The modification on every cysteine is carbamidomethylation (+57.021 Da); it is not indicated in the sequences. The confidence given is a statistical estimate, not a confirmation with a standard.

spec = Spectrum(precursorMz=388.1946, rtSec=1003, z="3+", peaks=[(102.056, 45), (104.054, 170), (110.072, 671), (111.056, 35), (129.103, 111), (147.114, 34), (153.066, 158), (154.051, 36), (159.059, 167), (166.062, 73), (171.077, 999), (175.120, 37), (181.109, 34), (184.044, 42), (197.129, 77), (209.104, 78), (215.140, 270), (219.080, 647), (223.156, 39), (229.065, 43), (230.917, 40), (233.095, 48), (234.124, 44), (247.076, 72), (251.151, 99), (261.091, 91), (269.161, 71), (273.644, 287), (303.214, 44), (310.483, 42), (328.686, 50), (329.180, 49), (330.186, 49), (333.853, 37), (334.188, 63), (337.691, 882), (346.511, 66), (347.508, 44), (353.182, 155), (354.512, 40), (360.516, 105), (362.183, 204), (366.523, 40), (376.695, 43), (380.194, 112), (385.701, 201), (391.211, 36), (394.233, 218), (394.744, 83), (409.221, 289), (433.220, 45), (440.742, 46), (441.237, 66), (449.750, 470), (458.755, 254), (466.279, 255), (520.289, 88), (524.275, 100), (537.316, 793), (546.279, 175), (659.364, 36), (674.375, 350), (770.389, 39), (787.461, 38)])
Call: DMEIHAYRK
Estimated probability: 99%
Monoisotopic mass: 1161.5601 Da
Error: +1.6 ppm
Intensity explained: 61%
Organism: Homo sapiens
Neutral mass: 1161.562 Da
Termini: one end was not made by the enzyme
Identified fragments:
ion	m/z
y(1)	147.11
y(2)	303.21
y(3)	466.28
y(4)	537.32
y(4) 2+	269.16
y(5)	674.38
y(5) 2+	337.69
y(6)	787.46
y(6) 2+	394.23
y(7) 2+	458.76
y(8) 2+	524.28
b(2)	247.08
y(1)-H2O	129.10
y(4)-NH3	520.29
y(5)-NH3 2+	329.18
y(7)-H2O 2+	449.75
b(2)-H2O	229.07
a(2)	219.08
int(HA-CO)	181.11
int(HA)	209.10
int(IH-CO)	223.16
int(ME-CO)	233.10
int(IH)	251.15
int(ME)	261.09
int(EIH-H2O)	362.18
int(EIH)	380.19
int(AYR)	391.21
E immonium	102.06
M immonium	104.05
H immonium	110.07

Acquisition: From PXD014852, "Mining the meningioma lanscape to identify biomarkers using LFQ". Species of origin: Homo sapiens. Enzymatic digestion was performed using trypsin. Precursors were fragmented using HCD; instrument: Q Exactive.